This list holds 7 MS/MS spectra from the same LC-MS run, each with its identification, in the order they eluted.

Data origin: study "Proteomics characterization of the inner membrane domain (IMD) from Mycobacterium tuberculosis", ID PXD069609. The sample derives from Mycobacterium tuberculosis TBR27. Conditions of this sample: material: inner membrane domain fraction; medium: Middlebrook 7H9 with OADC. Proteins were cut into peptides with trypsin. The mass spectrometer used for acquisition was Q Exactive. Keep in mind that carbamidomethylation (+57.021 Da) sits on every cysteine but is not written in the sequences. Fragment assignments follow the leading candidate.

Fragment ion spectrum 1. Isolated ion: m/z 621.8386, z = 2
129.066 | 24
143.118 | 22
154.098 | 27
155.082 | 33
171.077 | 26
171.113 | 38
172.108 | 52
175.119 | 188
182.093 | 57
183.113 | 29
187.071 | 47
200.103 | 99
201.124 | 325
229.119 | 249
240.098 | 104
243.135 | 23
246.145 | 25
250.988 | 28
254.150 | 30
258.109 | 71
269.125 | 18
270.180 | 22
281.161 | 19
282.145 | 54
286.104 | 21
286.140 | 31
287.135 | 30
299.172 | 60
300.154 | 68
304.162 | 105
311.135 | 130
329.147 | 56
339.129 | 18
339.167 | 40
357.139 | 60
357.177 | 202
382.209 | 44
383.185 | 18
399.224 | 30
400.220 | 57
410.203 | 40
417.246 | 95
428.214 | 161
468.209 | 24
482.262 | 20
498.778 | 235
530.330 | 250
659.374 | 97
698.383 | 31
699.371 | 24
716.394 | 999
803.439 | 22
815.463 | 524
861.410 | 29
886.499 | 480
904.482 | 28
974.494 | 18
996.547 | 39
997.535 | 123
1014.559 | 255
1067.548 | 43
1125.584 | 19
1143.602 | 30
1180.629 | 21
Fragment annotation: 175.119 = y1+ +R, 304.162 = y2+ +E, 417.246 = y3+ +I, 530.330 = y4+ +L, 659.374 = y5+ +E, 716.394 = y6+ +G, 815.463 = y7+ +V, 886.499 = y8+ +A, 1014.559 = y9+ +Q, 1143.602 = y10+ +E, 229.119 = b2+ +VE, 357.177 = b3+ +Q, 428.214 = b4+ +A, 287.135 = y2-NH3+, 400.220 = y3-NH3+, 698.383 = y6-H2O+, 699.371 = y6-NH3+, 996.547 = y9-H2O+, 997.535 = y9-NH3+, 498.778 = y9-H2O++, 1125.584 = y10-H2O+, 339.167 = b3-H2O+, 410.203 = b4-H2O+, 201.124 = a2+, 143.118 = internal-AV-CO, 171.113 = internal-AV, 172.108 = internal-QA-CO, 187.071 = internal-GE, 200.103 = internal-QA, 240.098 = internal-EQ-H2O, 243.135 = internal-EL, 258.109 = internal-EQ, 282.145 = internal-GEL-H2O, 286.140 = internal-VGE, 299.172 = internal-QAV, 300.154 = internal-GEL, 311.135 = internal-EQA-H2O, 329.147 = internal-EQA, 399.224 = internal-VGEL
Hits:
1) VEQAVGELIER (very strong, 99%)
Cleavages seen: 10 of 10; Order not fixed by the main ion series: none
Looks chimeric with: STDPATLIYTSGTTGRPK, 3+, precursor 622.66. Ions: 803.439 = y8+, 904.482 = y9+, 1067.548 = y10+, 1180.629 = y11+

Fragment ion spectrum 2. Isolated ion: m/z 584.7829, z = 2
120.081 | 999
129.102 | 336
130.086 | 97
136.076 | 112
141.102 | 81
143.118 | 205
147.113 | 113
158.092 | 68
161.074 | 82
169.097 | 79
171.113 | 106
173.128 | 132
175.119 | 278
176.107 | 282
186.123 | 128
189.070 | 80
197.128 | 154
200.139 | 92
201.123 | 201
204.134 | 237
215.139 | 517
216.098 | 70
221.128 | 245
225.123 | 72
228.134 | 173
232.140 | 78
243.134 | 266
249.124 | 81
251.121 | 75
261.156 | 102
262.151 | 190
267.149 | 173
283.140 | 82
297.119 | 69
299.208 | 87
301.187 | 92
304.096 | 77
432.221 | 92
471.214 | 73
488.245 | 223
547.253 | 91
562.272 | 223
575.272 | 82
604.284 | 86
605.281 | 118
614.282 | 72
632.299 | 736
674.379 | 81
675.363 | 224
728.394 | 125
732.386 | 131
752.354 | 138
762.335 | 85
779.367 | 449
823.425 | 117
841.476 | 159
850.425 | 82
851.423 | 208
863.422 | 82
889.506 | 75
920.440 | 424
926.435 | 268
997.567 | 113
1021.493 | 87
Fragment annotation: 175.119 = y1+ +R, 262.151 = y2+ +S, 488.245 = y4+ +PE, 575.272 = y5+ +S, 632.299 = y6+ +G, 779.367 = y7+ +F, 926.435 = y8+ +F, 243.134 = b2+ +EL, 158.092 = y1-NH3+, 471.214 = y4-NH3+, 614.282 = y6-H2O+, 762.335 = y7-NH3+, 225.123 = b2-H2O+, 215.139 = a2+, 261.156 = internal-LF, 120.081 = imm F
Hits:
1) ELFFGSPESR (very strong, 99%)
Cleavages seen: 7 of 9; Order not fixed by the main ion series: E1-L2, P7-E8

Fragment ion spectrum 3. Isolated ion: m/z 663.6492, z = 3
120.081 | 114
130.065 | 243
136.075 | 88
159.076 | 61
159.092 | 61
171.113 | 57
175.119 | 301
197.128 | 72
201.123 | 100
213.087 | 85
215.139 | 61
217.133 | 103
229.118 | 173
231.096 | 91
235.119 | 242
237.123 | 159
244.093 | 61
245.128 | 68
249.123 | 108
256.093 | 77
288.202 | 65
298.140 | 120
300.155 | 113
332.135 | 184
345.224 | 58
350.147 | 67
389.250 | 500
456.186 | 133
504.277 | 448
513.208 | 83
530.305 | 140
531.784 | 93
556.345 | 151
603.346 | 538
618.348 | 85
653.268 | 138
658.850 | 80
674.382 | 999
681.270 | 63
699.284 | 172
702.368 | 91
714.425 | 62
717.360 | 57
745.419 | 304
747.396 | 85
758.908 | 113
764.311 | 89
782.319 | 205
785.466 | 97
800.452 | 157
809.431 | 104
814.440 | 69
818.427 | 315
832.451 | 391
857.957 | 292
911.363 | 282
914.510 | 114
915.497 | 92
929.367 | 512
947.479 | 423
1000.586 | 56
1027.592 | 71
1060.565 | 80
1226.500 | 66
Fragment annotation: 175.119 = y1+ +R, 288.202 = y2+ +I, 389.250 = y3+ +T, 504.277 = y4+ +D, 603.346 = y5+ +V, 674.382 = y6+ +A, 745.419 = y7+ +A, 832.451 = y8+ +S, 947.479 = y9+ +D, 1060.565 = y10+ +I, 235.119 = b2+ +HP, 350.147 = b3+ +D, 513.208 = b4+ +Y, 699.284 = b5+ +W, 814.440 = y8-H2O+, 332.135 = b3-H2O+, 782.319 = b6-H2O+, 911.363 = b7-H2O+, 456.186 = b7-H2O++, 1226.500 = b10-H2O+, 159.076 = internal-SA, 171.113 = internal-AV, 197.128 = internal-TI-H2O, 201.123 = internal-ID-CO, 213.087 = internal-PD, 215.139 = internal-TI, 229.118 = internal-ID, 231.096 = internal-TE, 136.075 = imm Y, 159.092 = imm W
Hits:
1) HPDYWTEIDSAAVDTIR (very strong, 99%)
Cleavages seen: 14 of 16; Order not fixed by the main ion series: H1-P2, T6-E7

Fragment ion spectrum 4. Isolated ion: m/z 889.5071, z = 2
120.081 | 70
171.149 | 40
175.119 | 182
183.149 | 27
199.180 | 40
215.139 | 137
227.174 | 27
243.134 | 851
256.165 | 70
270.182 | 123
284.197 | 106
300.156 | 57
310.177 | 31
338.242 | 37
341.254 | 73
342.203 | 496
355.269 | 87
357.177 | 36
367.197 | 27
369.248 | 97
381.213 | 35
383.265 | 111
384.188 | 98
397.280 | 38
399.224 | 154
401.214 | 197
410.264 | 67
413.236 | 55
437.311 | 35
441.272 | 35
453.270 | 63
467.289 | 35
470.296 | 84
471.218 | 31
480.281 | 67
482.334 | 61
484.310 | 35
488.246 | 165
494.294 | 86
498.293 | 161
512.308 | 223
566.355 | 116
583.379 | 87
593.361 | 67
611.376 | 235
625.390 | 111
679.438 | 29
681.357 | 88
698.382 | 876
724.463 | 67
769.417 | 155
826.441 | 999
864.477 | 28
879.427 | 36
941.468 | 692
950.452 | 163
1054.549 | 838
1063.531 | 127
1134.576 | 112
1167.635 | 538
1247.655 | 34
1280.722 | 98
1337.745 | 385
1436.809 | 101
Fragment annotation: 175.119 = y1+ +R, 401.214 = y3+ +PE, 488.246 = y4+ +S, 698.382 = y6+ +PI, 769.417 = y7+ +A, 826.441 = y8+ +G, 941.468 = y9+ +D, 1054.549 = y10+ +L, 1167.635 = y11+ +I, 1280.722 = y12+ +L, 1337.745 = y13+ +G, 1436.809 = y14+ +V, 243.134 = b2+ +LE, 342.203 = b3+ +V, 441.272 = b4+ +V, 498.293 = b5+ +G, 611.376 = b6+ +L, 724.463 = b7+ +I, 384.188 = y3-NH3+, 471.218 = y4-NH3+, 681.357 = y6-NH3+, 480.281 = b5-H2O+, 593.361 = b6-H2O+, 215.139 = a2+, 470.296 = a5+, 583.379 = a6+, 199.180 = internal-LI-CO, 227.174 = internal-LI, 256.165 = internal-VVG, 270.182 = internal-VGL, 284.197 = internal-GLI, 357.177 = internal-LDGA, 369.248 = internal-VVGL, 383.265 = internal-VGLI, 397.280 = internal-GLIL, 399.224 = internal-ILDG
Hits:
1) LEVVGLILDGAPISPER (very strong, 99%)
Cleavages seen: 13 of 16; Order not fixed by the main ion series: L1-E2, P12-I13, P15-E16
Looks chimeric with: TSTNELALAIEEFGER, 2+, precursor 890.44. Ions: 879.427 = y7+, 950.452 = y8+, 1063.531 = y9+, 1134.576 = y10+, 1247.655 = y11+

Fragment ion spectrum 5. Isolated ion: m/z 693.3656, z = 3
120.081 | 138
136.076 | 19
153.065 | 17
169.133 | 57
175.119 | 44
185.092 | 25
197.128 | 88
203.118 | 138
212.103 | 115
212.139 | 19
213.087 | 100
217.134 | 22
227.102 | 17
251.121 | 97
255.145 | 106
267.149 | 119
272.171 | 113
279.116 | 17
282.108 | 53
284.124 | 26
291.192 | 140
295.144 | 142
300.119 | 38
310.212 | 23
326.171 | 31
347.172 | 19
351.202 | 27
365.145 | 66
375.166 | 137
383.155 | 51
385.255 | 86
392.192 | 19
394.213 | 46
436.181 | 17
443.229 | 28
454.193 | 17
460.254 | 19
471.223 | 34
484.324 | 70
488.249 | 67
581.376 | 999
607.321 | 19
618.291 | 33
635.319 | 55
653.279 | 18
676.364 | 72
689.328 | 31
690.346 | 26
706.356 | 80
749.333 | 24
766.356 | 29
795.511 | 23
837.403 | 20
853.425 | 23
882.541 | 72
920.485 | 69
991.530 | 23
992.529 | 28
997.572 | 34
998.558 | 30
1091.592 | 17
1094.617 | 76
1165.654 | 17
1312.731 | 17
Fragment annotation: 175.119 = y1+ +R, 272.171 = y2+ +P, 385.255 = y3+ +I, 484.324 = y4+ +V, 581.376 = y5+ +P, 291.192 = y5++, 795.511 = y7+ +TL, 882.541 = y8+ +S, 997.572 = y9+ +D, 1094.617 = y10+ +P, 1165.654 = y11+ +A, 1312.731 = y12+ +F, 279.116 = b2+ +FM, 653.279 = b5+ +PNY, 766.356 = b6+ +L, 255.145 = y2-NH3+, 749.333 = b6-NH3+, 251.121 = a2+, 169.133 = internal-PV-CO, 185.092 = internal-PD-CO, 197.128 = internal-PV, 212.103 = internal-PN, 213.087 = internal-PD, 282.108 = internal-PDS-H2O, 284.124 = internal-APD, 300.119 = internal-PDS, 310.212 = internal-LPV, 375.166 = internal-PNY, 488.249 = internal-PNYL, 635.319 = internal-PNYLF, 706.356 = internal-PNYLFA, 120.081 = imm F, 136.076 = imm Y
Hits:
1) FMPNYLFAPDSTLPVIPR (very strong, 99%)
Cleavages seen: 13 of 17; Order not fixed by the main ion series: F1-M2, P3-Y5, T12-L13

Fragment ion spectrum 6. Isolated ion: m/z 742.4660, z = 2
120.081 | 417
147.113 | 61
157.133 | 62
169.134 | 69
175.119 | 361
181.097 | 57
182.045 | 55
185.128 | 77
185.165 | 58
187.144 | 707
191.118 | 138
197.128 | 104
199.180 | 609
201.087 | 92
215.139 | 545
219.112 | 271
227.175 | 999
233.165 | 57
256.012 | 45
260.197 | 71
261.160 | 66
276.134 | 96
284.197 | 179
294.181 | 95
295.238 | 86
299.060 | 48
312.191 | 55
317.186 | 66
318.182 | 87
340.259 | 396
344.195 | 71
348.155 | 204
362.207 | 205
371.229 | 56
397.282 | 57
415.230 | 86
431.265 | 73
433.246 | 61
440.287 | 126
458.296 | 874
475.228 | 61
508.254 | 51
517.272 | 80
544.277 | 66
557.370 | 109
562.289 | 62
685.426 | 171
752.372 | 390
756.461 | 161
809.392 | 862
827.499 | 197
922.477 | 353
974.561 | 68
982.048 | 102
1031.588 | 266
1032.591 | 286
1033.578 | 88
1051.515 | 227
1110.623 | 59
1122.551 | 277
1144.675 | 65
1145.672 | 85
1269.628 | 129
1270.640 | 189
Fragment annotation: 147.113 = y1+ +K, 260.197 = y2+ +L, 458.296 = y4+ +PT, 557.370 = y5+ +V, 685.426 = y7+ +GA, 756.461 = y8+ +A, 827.499 = y9+ +A, 974.561 = y10+ +F, 1031.588 = y11+ +G, 1144.675 = y12+ +I, 227.175 = b2+ +LL, 340.259 = b3+ +L, 440.287 = y4-H2O+, 199.180 = a2+, 276.134 = internal-GFA, 284.197 = internal-LIG, 294.181 = internal-PTL-H2O, 312.191 = internal-PTL, 318.182 = internal-IGF, 397.282 = internal-LLIG, 431.265 = internal-LIGF, 120.081 = imm F, 1032.591 = y11+ M+1, 1033.578 = y11+ M+2, 1145.672 = y12+ M+1
Hits:
1) LLLIGFAAGAVPTLK (very strong, 99%)
Cleavages seen: 11 of 14; Order not fixed by the main ion series: G9-A10, P12-T13

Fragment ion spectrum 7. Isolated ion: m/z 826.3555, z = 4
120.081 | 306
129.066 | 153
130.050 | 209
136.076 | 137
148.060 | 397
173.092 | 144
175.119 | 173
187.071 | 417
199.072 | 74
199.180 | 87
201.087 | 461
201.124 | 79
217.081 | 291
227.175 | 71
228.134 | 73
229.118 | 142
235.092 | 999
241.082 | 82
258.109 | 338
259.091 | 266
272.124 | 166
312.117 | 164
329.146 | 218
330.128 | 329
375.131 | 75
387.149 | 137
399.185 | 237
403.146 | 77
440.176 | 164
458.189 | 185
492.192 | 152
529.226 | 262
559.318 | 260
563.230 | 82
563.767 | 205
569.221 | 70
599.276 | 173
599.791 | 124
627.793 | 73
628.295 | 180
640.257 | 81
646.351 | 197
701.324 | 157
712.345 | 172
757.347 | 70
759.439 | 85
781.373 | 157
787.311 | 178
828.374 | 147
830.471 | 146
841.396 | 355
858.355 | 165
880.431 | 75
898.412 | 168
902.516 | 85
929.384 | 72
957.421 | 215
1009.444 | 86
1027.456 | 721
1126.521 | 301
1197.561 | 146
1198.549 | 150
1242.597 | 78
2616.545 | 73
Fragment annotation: 148.060 = y1+ +E, 235.092 = y2+ +S, 492.192 = y5+ +AGE, 563.230 = y6+ +A, 712.345 = b7+, 841.396 = b8+ +E, 898.412 = b9+ +G, 1027.456 = b10+ +E, 1126.521 = b11+ +V, 1197.561 = b12+ +A, 130.050 = y1-H2O+, 217.081 = y2-H2O+, 403.146 = y4-H2O+, 1009.444 = b10-H2O+, 228.134 = internal-VAG, 258.109 = internal-GAE, 272.124 = internal-EAA, 312.117 = internal-AEE-H2O, 329.146 = internal-AGAE, 330.128 = internal-AEE, 387.149 = internal-GAEE, 399.185 = internal-PTAE, 1198.549 = b12+ M+1
Hits:
1) APTAEELEGEVAGAEEAEEAAVEAGEAEAAGESE (strong, 90%)
Cleavages seen: 10 of 33; Order not fixed by the main ion series: A1-L7, G13-E28, A30-E32